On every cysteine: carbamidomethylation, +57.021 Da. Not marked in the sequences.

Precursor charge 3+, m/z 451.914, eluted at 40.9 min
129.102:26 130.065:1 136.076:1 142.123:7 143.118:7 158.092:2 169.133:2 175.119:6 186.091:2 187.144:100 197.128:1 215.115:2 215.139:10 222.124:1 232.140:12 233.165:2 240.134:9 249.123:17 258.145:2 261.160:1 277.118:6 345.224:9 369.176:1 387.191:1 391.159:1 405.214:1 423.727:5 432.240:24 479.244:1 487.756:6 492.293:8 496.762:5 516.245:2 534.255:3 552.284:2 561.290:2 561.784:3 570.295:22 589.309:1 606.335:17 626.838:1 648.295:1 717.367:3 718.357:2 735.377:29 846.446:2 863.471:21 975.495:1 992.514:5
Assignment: TIFEKENFIGR
Certainty: 99%
Calculated monoisotopic mass: 1352.7089 Da
Bond coverage: 10 of 10
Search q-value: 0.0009
Measured neutral mass: 1352.720 Da
Termini: one end was not made by the enzyme
Interpreted peaks: 158.092 (y1-NH3) | 175.119 (y1) | 187.144 (a2) | 197.128 (b2-H2O) | 215.115 (y2-NH3) | 215.139 (b2) | 232.140 (y2) | 233.165 (int IF-CO) | 240.134 (int EK-H2O) | 249.123 (int FE-CO) | 258.145 (int EK) | 261.160 (int IF) | 277.118 (int FE) | 345.224 (y3) | 391.159 (int ENF) | 405.214 (int FEK) | 423.727 (y7-NH3^2) | 432.240 (y7^2) | 487.756 (y8-H2O^2) | 492.293 (y4) | 496.762 (y8^2) | 534.255 (int FEKE) | 561.290 (y9-H2O^2) | 570.295 (y9^2) | 589.309 (y5-NH3) | 606.335 (y5) | 626.838 (y10^2) | 717.367 (y6-H2O) | 718.357 (y6-NH3) | 735.377 (y6) | 846.446 (y7-NH3) | 863.471 (y7) | 975.495 (y8-NH3) | 992.514 (y8)

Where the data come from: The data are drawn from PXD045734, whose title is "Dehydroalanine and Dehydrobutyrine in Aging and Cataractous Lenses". Sample origin: Homo sapiens. The sample: material: lens fiber cells; extract: urea-insoluble fraction; lens region: inner nucleus. For digestion, trypsin was used. Spectra were acquired by HCD fragmentation; the instrument was Q Exactive.